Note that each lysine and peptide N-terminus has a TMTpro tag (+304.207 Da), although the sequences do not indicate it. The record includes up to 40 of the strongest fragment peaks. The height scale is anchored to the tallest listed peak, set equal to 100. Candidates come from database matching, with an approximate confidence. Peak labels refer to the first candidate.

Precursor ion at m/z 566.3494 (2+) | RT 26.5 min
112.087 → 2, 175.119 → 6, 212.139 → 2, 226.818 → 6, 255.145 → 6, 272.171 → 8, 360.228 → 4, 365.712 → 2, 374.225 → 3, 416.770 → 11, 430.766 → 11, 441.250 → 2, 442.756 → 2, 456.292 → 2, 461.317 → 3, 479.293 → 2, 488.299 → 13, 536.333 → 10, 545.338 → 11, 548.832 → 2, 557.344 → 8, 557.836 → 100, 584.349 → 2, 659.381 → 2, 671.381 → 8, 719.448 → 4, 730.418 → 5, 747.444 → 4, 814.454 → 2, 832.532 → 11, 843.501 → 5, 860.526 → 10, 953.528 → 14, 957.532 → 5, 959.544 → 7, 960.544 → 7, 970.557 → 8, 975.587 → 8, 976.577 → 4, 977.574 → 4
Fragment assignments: y1 (175.119) | y2 (272.171) | y4 (456.292) | y5 (584.349) | y6 (671.381) | b1 (461.317) | b4 (747.444) | b4^2+ (374.225) | b5 (860.526) | b5^2+ (430.766) | b6^2+ (479.293) | y2-NH3 (255.145) | b3-NH3 (659.381) | b4-NH3 (730.418) | b4-NH3^2+ (365.712) | b5-NH3 (843.501) | a4 (719.448) | a5 (832.532) | precursor-H2O^2+ (557.344) | precursor-NH3^2+ (557.836) | imm. R-NH3 (112.087)
Candidates: {"RSQAIPR": "very high, 99%"}
Elemental formula: C42[13C]7H87N15[15N]2O13; Share of listed intensity explained: 62%; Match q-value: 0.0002; Observed mass: 1130.684 Da

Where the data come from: Enzyme: trypsin. Instrument | Orbitrap Fusion Lumos.